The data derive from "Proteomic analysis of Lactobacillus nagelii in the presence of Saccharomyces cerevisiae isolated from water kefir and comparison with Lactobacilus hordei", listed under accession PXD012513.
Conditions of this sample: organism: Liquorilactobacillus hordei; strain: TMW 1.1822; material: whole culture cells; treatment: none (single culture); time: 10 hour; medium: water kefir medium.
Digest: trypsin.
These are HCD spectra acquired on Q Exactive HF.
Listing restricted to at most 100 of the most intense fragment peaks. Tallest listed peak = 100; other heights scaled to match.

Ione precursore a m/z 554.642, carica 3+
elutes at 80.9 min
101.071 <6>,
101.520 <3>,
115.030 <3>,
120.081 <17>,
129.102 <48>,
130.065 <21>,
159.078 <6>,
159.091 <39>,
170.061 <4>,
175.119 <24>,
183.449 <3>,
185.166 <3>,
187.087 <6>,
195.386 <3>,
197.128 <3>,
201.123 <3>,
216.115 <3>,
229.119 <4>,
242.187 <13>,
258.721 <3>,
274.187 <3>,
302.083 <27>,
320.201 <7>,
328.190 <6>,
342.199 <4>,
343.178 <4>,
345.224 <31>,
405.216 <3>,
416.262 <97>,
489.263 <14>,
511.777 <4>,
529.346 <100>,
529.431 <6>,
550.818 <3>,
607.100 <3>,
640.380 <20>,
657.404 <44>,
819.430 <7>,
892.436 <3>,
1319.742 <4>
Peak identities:
Q immonium 101.071
F immonium 120.081
int. TG 159.078
W immonium 159.091
y1 175.119
b2 242.187
y2 274.187
y3 345.224
y4 416.262
y5 529.346
y6-NH3 640.380
y6 657.404
b9 819.430
Top hit: LKTGFGTGGWQLAAVR
Match probability: 99%
Other possibilities: none close
Elemental formula: C76H120N22O20
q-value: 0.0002
Residues the ladder does not order: L1-K2, T3-G9